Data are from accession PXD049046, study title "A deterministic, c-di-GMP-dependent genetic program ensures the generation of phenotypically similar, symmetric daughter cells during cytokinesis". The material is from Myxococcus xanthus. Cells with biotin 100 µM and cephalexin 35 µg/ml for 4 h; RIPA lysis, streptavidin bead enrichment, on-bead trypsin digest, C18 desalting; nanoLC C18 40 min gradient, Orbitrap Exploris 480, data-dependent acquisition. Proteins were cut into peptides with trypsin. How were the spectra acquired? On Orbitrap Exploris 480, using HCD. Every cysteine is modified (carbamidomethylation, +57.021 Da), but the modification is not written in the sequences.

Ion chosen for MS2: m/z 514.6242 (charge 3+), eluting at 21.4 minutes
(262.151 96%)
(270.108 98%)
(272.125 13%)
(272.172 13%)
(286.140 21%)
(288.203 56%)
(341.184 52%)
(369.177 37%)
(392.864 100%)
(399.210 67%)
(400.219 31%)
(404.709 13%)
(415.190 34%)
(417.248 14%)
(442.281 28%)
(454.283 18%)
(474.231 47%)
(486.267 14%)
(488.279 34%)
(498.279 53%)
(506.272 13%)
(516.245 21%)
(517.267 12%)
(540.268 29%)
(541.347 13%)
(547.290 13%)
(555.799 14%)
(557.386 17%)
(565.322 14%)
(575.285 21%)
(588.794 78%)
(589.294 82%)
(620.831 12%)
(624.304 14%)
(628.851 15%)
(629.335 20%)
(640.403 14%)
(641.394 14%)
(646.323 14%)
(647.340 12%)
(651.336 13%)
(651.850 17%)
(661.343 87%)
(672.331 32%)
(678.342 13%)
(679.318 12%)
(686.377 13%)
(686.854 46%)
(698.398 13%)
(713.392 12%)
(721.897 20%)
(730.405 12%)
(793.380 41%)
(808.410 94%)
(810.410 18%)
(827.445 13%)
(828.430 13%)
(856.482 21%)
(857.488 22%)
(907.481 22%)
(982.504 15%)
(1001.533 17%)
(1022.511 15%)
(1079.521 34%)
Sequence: VAIEKN(+0.98)GVEIAELR
P(correct): 85%
PTMs: deamidation on N6
Chemical formula: C67H116N18O23
Precursor error: +3.0 ppm
Share of listed intensity explained: 12%
Bond coverage: 9 of 13
Precursor neutral mass: 1540.851 Da
Order not shown by the fragments: I3-E4, N6-G7, E9-I10, L13-R14
Peak labels: y2 = 288.20 | y3 = 417.25 | y4 = 488.28 | y6 = 730.41 | y9 = 1001.53 | y10^2+ = 565.32 | y12^2+ = 686.38 | y13^2+ = 721.90 | b7 = 713.39 | y3-NH3 = 400.22 | y11-H2O^2+ = 620.83